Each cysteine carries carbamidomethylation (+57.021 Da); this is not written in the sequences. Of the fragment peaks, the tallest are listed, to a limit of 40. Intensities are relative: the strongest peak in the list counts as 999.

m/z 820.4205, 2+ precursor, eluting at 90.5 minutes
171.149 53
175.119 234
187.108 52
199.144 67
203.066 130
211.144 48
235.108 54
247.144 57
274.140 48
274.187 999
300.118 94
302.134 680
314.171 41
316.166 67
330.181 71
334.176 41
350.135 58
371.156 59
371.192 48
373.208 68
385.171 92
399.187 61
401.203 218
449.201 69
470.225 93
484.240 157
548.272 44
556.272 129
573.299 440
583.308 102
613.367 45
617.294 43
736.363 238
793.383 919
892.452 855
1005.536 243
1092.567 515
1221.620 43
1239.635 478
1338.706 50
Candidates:
#1 SDVVFSIVGYPSDVR	very strong
Modified residues: none
Elemental formula: C74H114N18O24
Monoisotopic mass: 1638.8253 Da
Precursor mass error: +0.7 ppm
Explained intensity: 89%
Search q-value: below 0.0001
Protein: Oxidoreductase ykwC (KK1_023824, A0A151TKA0)
Protein's organism: Cajanus cajan
Neutral mass: 1638.826 Da
Matched peaks:
175.119,y1
274.187,y2
573.299,y5
736.363,y6
793.383,y7
892.452,y8
1005.536,y9
1092.567,y10
1239.635,y11
1338.706,y12
203.066,b2
302.134,b3
401.203,b4
548.272,b5
556.272,y5-NH3
1221.620,y11-H2O
617.294,b6-H2O
274.140,a3
373.208,a4
171.149,VV-CO internal
199.144,VV internal
235.108,FS internal
247.144,VF internal
300.118,PSD internal
314.171,DVV internal
316.166,VFS-H2O internal
334.176,VFS internal
399.187,PSDV internal

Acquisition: The sample was sourced from Cajanus cajan. Experimental condition: material: leaf. The proteins had been digested by trypsin. Data were collected on Q Exactive HF.